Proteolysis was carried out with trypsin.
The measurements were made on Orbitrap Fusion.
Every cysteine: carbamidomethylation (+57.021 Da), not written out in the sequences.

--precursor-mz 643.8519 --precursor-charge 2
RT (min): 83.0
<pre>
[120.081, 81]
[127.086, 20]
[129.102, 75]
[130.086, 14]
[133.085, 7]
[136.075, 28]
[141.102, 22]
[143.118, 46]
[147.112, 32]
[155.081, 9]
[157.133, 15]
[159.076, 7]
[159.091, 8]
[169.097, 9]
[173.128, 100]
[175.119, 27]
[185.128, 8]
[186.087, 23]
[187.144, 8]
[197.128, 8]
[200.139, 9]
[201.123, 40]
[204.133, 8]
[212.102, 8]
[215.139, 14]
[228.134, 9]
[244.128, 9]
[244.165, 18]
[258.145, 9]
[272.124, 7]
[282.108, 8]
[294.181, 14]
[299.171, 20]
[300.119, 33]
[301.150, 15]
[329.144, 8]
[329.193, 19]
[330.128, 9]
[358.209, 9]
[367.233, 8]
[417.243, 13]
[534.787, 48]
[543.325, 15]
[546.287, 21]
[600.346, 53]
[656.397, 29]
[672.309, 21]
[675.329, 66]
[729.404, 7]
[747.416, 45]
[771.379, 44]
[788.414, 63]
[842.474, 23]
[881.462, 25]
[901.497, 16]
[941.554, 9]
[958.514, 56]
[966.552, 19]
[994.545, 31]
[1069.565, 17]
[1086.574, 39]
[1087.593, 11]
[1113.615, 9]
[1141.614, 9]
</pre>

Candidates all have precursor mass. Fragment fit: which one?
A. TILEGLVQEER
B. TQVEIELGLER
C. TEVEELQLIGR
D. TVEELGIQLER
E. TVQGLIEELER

The answer is E.

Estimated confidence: confident
Fragment matches: 173.128 [a2]; 175.119 [y1]; 201.123 [b2]; 299.171 [internal QGL]; 417.243 [y3]; 534.787 [y9-18^2]; 546.287 [y4]; 675.329 [y5]; 788.414 [y6]; 901.497 [y7]; 958.514 [y8]; 1086.574 [y9]